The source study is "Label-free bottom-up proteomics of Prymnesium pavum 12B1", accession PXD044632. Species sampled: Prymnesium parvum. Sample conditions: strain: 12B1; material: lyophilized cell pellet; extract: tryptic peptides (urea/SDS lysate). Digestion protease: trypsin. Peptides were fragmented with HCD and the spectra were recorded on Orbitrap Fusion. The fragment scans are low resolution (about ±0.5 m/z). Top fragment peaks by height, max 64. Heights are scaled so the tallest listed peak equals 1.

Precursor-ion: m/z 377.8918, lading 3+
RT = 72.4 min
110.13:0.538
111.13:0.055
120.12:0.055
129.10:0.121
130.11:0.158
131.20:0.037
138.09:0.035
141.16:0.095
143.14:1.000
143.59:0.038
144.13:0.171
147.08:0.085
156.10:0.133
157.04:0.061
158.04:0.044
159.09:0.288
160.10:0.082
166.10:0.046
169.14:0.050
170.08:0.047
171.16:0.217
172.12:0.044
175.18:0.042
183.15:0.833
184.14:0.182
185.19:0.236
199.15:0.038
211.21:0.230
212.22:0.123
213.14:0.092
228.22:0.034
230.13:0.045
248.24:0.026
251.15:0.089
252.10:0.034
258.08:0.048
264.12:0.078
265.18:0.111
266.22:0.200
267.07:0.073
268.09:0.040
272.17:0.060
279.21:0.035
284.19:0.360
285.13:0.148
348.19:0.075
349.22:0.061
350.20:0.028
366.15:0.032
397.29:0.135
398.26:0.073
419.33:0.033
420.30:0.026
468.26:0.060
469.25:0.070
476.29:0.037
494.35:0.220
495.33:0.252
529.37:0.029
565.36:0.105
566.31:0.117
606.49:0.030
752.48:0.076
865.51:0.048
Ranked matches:
* AVPLWAPLHK (confidence 0.99)
PTMs: none
Monoisotopic mass: 1130.6600 Da
Intensity explained: 45%
Bond coverage: 6 of 9
Order taken from the database: A1-V2, P3-W5
Annotation: 110.13 = Imm-H; 129.10 = y1-H2O; 130.11 = y1-NH3; 143.14 = a2; 147.08 = y1; 159.09 = Imm-W; 171.16 = b2; 199.15 = y3²⁺; 251.15 = y6³⁺ or b3-NH3; 266.22 = y2-H2O; 284.19 = y2; 397.29 = y3; 476.29 = y4-H2O; 494.35 = y4; 565.36 = y5